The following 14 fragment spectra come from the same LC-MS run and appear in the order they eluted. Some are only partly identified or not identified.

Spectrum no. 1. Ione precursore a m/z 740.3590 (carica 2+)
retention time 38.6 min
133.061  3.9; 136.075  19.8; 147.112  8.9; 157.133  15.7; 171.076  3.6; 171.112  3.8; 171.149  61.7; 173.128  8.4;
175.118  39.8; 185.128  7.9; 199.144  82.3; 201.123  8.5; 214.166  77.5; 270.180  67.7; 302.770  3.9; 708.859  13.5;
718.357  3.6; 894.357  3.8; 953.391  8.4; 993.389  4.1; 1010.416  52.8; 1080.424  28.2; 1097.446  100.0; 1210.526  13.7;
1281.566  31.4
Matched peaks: 133.061 y(1) +N, 953.391 y(8), 1010.416 y(9) +G, 1097.446 y(10) +S, 1210.526 y(11) +L, 1281.566 y(12) +A, 199.144 b(2) +VV, 270.180 b(3) +A, 993.389 y(9)-NH3, 1080.424 y(10)-NH3, 171.149 a(2), 157.133 internal AL-CO, 171.112 internal VA, 173.128 internal LS-CO, 185.128 internal AL, 201.123 internal LS, 136.075 imm. Y
Proposed sequence: VVALSGGYEREDAN - 90%
Modified residues: none
Intensity explained: 77%
Backbone bonds with an ion: 6 of 13
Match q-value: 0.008

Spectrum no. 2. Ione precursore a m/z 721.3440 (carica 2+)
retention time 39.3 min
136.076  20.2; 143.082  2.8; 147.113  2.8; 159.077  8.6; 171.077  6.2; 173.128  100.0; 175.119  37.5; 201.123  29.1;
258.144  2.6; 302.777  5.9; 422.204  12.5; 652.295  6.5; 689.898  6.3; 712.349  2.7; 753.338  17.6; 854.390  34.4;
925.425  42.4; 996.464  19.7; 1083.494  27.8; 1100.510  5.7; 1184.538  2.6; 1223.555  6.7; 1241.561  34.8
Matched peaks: 147.113 y(1) +K, 422.204 y(3) +GW(+31.99), 652.295 y(5) +TE, 753.338 y(6) +T, 854.390 y(7) +T, 925.425 y(8) +A, 996.464 y(9) +A, 1083.494 y(10) +S, 1184.538 y(11) +T, 1241.561 y(12) +G, 201.123 b(2) +SI, 258.144 b(3) +G, 1223.555 y(12)-H2O, 173.128 a(2), 143.082 internal AA, 159.077 internal GT
Proposed sequence: SIGTSAATTTEGW(+31.99)K - 90%
Modified residues: dioxidation on W13
Intensity explained: 81%
Backbone bonds with an ion: 10 of 13
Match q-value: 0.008

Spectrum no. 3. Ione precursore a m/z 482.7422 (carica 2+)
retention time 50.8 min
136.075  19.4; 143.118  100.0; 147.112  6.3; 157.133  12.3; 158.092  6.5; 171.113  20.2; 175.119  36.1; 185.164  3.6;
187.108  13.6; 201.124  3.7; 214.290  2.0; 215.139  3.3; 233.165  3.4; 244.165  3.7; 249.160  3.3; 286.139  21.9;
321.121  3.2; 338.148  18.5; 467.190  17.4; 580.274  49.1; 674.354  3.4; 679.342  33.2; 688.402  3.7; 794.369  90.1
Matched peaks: 175.119 y(1) +R, 338.148 y(2) +M(+31.99), 467.190 y(3) +E, 580.274 y(4) +L, 679.342 y(5) +V, 794.369 y(6) +D, 171.113 b(2) +GI, 286.139 b(3) +D, 158.092 y(1)-NH3, 321.121 y(2)-NH3, 143.118 a(2)
Proposed sequence: GIDVLEM(+31.99)R - 90%
Modified residues: dioxidation on M7
Intensity explained: 83%
Backbone bonds with an ion: 6 of 7
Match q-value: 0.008

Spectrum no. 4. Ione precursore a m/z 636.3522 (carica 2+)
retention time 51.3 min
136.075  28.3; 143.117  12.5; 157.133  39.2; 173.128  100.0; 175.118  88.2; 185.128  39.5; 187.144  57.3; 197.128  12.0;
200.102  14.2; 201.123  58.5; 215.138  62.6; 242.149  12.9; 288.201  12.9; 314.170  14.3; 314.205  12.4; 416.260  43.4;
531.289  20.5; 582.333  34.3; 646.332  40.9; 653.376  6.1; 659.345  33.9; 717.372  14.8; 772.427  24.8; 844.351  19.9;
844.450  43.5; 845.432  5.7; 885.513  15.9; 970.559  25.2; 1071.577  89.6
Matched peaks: 175.118 y(1) +R, 288.201 y(2) +L, 416.260 y(3) +Q, 531.289 y(4) +N(+0.98), 659.345 y(5) +Q, 772.427 y(6) +I, 885.513 y(7) +L, 1071.577 y(9) +GE, 201.123 b(2) +TV, 173.128 a(2), 242.149 internal IQ
Proposed sequence: TVGELIQN(+0.98)QLR - 85%; or TVGELIQNQ(+0.98)LR - 10%
Modified residues: deamidation on N8
Intensity explained: 51%
Backbone bonds with an ion: 8 of 10
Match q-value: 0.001

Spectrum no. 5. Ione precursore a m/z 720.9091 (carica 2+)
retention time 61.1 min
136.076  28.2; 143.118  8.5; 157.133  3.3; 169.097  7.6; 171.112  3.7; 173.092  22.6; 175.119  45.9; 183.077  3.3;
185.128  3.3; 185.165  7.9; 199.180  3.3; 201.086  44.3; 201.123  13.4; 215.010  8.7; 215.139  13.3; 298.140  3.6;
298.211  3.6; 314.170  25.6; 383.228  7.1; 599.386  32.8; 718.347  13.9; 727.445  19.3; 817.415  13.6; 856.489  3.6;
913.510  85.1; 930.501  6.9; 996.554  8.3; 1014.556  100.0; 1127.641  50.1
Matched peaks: 175.119 y(1) +R, 599.386 y(5), 727.445 y(6) +Q, 856.489 y(7) +Q(+0.98), 913.510 y(8) +G, 1014.556 y(9) +T, 1127.641 y(10) +L, 201.086 b(2) +EA, 314.170 b(3) +I, 996.554 y(9)-H2O, 183.077 b(2)-H2O, 173.092 a(2), 157.133 internal AI-CO, 185.128 internal AI, 215.139 internal LT, 298.211 internal AIL
Proposed sequence: EAILTGQ(+0.98)QPLLTR - 98%
Modified residues: deamidation on Q7
Intensity explained: 79%
Backbone bonds with an ion: 8 of 12
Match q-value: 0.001

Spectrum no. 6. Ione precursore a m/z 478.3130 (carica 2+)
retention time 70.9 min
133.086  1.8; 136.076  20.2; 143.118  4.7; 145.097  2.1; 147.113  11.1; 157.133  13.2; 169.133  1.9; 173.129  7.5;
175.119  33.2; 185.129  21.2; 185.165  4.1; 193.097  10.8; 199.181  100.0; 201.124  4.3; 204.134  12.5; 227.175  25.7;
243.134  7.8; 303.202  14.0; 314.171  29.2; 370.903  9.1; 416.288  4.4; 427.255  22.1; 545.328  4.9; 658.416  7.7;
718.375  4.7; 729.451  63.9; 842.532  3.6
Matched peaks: 147.113 y(1) +K, 204.134 y(2) +G, 303.202 y(3) +V, 416.288 y(4) +L, 545.328 y(5) +E, 658.416 y(6) +L, 729.451 y(7) +A, 842.532 y(8) +I, 227.175 b(2) +LI, 199.181 a(2), 157.133 internal IA-CO, 185.129 internal IA, 243.134 internal LE, 314.171 internal ALE, 427.255 internal IALE
Proposed sequence: LIALELVGK - 99%
Modified residues: none
Intensity explained: 77%
Backbone bonds with an ion: 8 of 8
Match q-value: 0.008

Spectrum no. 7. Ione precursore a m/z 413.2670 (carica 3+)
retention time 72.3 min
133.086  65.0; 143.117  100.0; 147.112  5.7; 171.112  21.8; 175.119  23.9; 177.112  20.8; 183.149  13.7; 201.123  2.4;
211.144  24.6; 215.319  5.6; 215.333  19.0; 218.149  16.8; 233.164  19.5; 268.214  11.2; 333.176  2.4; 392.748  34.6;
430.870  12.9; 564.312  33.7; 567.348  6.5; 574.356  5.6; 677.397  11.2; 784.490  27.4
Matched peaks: 147.112 y(1) +K, 218.149 y(2) +A, 333.176 y(3) +N(+0.98), 574.356 y(5) +IK, 784.490 y(7) +PL, 392.748 y(7)^2+, 171.112 b(2) +GI, 201.123 y(2)-NH3, 143.117 a(2), 183.149 internal LP-CO, 211.144 internal LP, 567.348 internal PLIKN(+0.98)
Proposed sequence: GILGLPLIKN(+0.98)AK - 98%
Modified residues: deamidation on N10
Intensity explained: 54%
Backbone bonds with an ion: 6 of 11
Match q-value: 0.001

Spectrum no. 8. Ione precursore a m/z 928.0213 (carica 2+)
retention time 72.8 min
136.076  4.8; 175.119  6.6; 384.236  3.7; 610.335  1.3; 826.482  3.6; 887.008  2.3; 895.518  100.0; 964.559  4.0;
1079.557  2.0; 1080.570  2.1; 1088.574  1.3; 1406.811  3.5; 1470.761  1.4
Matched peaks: 175.119 y(1) +R, 384.236 b(3) +INR, 610.335 b(5) +PE, 964.559 b(8) +QLI, 826.482 y(8)-CH4SO, 895.518 prec-CH4SO^2+
Proposed sequence: INRPEQLIPSLLSAM(+15.99)R picked at isotope +1 - 90%
Modified residues: oxidation on M15
Intensity explained: 87%
Backbone bonds with an ion: 4 of 15
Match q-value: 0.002

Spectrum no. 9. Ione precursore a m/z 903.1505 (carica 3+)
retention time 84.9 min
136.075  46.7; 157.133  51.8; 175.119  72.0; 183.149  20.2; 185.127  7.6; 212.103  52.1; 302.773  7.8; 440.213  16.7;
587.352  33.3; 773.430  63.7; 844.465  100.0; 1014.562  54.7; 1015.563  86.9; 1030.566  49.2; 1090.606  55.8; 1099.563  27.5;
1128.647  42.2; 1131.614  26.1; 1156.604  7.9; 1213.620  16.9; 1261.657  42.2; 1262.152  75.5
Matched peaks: 175.119 y(1) +R, 587.352 y(5), 773.430 y(6) +W, 844.465 y(7) +A, 1030.566 y(9) +SV, 1131.614 y(10) +T, 1099.563 y(20)^2+, 1261.657 y(23)^2+ +PNL, 185.127 b(2) +AI, 1128.647 b(11)-H2O, 157.133 a(2), 212.103 internal PN, 440.213 internal PNLD, 1262.152 y(23)^2+ isotope
Proposed sequence: AIPNLDVVRPADANETSVAWGEILR picked at isotope +1 - 70%; or AIPN(+0.98)LDVVRPADANETSVAWGEILR - 20%

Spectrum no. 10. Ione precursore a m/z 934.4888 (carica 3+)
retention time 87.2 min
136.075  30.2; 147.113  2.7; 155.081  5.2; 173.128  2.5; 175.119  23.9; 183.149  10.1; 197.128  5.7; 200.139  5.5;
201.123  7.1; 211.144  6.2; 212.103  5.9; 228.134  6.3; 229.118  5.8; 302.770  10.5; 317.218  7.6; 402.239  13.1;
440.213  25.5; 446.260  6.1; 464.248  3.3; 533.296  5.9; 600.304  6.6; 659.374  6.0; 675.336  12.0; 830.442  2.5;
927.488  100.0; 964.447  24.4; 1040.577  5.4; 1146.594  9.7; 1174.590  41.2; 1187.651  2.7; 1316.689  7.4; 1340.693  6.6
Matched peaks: 175.119 y(1) +R, 830.442 y(8), 927.488 y(9) +P, 464.248 y(9)^2+, 1040.577 y(10) +I, 1187.651 y(11) +F, 1316.689 y(12) +E, 964.447 b(8), 1174.590 b(10) +PL, 1146.594 a(10), 155.081 internal PG, 183.149 internal PL-CO, 201.123 internal VE-CO, 211.144 internal PL, 212.103 internal PGG, 229.118 internal VE, 440.213 internal PGGVE, 136.075 imm. Y
Proposed sequence: AAYREPFEPLPGGVEFIPAGDVEALR picked at isotope +1 - 90%
Modified residues: none
Intensity explained: 77%
Backbone bonds with an ion: 8 of 25
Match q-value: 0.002

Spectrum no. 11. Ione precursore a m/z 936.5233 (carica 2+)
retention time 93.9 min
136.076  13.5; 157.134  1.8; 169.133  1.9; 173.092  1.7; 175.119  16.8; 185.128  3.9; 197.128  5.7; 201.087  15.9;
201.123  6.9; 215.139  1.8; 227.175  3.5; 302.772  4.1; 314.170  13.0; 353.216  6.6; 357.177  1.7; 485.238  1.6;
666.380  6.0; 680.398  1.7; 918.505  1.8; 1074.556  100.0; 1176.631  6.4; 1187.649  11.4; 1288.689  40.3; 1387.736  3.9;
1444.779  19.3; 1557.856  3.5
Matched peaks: 175.119 y(1) +R, 1074.556 y(9), 1187.649 y(10) +I, 1288.689 y(11) +T, 1444.779 y(13) +GV, 1557.856 y(14) +L, 201.087 b(2) +EA, 314.170 b(3) +I, 666.380 b(7)-H2O, 173.092 a(2), 157.134 internal AI-CO, 185.128 internal AI, 197.128 internal TI-H2O, 201.123 internal VT, 215.139 internal TI, 227.175 internal IL, 357.177 internal EVQ
Proposed sequence: EAILGVTIPEVQGEFLR picked at isotope +1 - 99%
Modified residues: none
Intensity explained: 86%
Backbone bonds with an ion: 7 of 16
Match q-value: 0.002

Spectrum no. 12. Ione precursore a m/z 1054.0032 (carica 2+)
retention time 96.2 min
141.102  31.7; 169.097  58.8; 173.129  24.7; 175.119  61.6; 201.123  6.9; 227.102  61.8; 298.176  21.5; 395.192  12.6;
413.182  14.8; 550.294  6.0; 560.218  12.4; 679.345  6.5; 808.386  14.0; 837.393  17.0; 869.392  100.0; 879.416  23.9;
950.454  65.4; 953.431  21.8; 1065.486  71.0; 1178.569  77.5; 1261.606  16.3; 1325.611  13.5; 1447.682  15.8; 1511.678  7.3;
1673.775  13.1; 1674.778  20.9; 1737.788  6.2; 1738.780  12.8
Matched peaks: 175.119 y(1) +R, 550.294 y(4) +LFD, 679.345 y(5) +E, 808.386 y(6) +E, 879.416 y(7) +A, 950.454 y(8) +A, 1065.486 y(9) +D, 1178.569 y(10) +L, 201.123 b(2) +SL, 298.176 b(3) +P, 173.129 a(2)
Proposed sequence: SLPVPDWMLDAAEELFDR picked at isotope +3 - 90%
Modified residues: none
Intensity explained: 46%
Backbone bonds with an ion: 10 of 17

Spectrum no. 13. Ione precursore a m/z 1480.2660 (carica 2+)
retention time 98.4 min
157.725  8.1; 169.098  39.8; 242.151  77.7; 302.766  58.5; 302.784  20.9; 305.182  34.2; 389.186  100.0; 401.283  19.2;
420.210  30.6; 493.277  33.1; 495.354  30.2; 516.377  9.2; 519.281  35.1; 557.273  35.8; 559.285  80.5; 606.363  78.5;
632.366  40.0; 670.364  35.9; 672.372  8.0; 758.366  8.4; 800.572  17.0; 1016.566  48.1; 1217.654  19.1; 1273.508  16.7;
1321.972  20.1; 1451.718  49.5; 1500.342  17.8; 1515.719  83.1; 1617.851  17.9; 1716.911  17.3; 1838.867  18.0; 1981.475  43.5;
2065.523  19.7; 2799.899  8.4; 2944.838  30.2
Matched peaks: 305.182 y(3) +GTK, 420.210 y(4) +D, 519.281 y(5) +V, 632.366 y(6) +L, 1016.566 y(10), 242.151 b(3) +ALG, 389.186 b(4) +M(+15.99), 557.273 b(6) +PA, 670.364 b(7) +I, 493.277 b(6)-CH4SO, 606.363 b(7)-CH4SO
Proposed sequence: ALGM(+15.99)PAIVGTGEEVTDALAEGDIVLVDGTK picked at isotope +2 - 90%
Modified residues: oxidation on M4
Intensity explained: 45%
Backbone bonds with an ion: 9 of 29
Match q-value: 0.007

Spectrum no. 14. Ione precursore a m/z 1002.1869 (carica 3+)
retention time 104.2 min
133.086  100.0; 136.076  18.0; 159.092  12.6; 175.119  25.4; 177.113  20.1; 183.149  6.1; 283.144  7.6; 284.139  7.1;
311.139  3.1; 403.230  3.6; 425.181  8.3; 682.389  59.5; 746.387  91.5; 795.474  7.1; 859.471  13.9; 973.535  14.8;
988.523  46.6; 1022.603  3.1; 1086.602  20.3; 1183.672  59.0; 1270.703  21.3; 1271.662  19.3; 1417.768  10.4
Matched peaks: 175.119 y(1) +R, 403.230 y(3) +VE, 973.535 y(8), 1183.672 y(10) +PI, 1270.703 y(11) +S, 1417.768 y(12) +F, 988.523 b(10), 1271.662 b(12) +PW, 284.139 internal PW, 136.076 imm. Y, 159.092 imm. W
Proposed sequence: SGTRPVGYVAPWWEFSPITNELLVER picked at isotope +1 - 90%
Modified residues: none
Intensity explained: 41%
Backbone bonds with an ion: 8 of 25
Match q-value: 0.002

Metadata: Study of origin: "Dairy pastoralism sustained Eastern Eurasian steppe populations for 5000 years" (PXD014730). Proteins were proteolysed with trypsin. Acquisition instrument: Q Exactive.